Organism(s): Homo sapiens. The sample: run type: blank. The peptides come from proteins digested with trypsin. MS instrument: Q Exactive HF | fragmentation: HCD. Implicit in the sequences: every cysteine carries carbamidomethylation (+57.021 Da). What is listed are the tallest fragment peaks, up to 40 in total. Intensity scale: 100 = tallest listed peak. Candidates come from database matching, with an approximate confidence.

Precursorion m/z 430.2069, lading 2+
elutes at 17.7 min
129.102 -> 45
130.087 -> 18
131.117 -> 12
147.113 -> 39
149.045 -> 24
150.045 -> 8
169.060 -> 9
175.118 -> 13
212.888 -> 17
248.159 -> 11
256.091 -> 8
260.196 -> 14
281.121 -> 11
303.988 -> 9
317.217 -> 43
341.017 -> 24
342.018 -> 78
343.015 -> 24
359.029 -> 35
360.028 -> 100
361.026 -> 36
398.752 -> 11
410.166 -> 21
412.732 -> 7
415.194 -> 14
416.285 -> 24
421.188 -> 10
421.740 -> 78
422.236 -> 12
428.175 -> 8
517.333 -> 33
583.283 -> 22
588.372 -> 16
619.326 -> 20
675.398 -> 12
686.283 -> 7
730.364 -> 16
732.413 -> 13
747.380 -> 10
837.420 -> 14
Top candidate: (pyro)-QEEELTK
Estimated probability: 0.90
Other candidates: -
Modified residues: cyclisation to pyroglutamate on the N-terminus; Molecular formula: C36H58N8O16; Calculated mass: 858.3971 Da; Precursor mass error: +2.5 ppm; Explained intensity: 16%; Bonds covered: 3 of 6; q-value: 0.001; Taxon: Homo sapiens; Order not fixed by the main ion series: Q1-E2, E3-L5
Identified fragments: y1 at 147.113, y2 at 248.159, y5 at 619.326, y1-H2O at 129.102, y1-NH3 at 130.087, y6-H2O at 730.364